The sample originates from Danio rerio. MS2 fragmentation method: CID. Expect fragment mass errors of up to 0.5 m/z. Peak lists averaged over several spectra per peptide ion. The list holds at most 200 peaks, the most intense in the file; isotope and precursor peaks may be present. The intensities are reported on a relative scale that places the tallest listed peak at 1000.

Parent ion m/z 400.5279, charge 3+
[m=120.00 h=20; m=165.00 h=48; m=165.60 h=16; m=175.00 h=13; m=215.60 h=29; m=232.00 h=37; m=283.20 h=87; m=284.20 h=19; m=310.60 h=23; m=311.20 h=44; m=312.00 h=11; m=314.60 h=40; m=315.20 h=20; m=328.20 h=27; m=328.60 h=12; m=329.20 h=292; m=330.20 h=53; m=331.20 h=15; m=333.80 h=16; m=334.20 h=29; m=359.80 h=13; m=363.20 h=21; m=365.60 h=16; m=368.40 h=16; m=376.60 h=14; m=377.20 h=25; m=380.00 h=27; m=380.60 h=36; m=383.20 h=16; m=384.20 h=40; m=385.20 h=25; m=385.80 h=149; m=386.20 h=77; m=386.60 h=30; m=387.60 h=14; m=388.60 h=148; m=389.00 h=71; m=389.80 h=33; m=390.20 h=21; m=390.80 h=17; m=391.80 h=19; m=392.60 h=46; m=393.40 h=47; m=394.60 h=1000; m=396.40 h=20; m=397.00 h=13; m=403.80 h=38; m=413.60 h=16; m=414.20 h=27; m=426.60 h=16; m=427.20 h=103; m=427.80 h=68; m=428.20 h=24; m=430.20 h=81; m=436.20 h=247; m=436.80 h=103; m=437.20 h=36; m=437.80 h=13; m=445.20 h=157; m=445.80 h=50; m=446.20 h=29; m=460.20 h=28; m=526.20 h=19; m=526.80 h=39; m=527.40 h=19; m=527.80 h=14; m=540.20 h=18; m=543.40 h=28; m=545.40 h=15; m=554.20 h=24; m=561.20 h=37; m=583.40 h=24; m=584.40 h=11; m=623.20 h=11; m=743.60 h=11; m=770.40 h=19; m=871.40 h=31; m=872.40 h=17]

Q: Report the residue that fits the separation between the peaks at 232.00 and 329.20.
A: Peak-to-peak difference 97.20; matches proline (P), residue mass 97.05.

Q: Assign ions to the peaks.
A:
| m/z | ion |
|---|---|
| 232.00 | y2 |
| 329.20 | y3 |
| 430.20 | y4 |
| 445.20 | y8++ |
| 526.80 | y9++ |
| 554.20 | b4 |
| 328.20 | b5++ |
| 385.80 | b6++ |
| 871.40 | b7 |
| 427.20 | b7-H2O++ |
| 283.20 | a2 |
| 436.20 | b7++ or y8-H2O++ |
| 394.60 | precursor-H2O+++ |
| 872.40 | b7 iso1 |

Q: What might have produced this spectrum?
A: FYKDTDTPGR
Reliability: 99%
Alternative assignments: none in contention

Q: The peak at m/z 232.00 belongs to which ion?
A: m/z 232.00 is identified as y2, representing the last 2 residues (GR), charge 1+.

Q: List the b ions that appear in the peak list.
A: b4, b5, b6 and b7.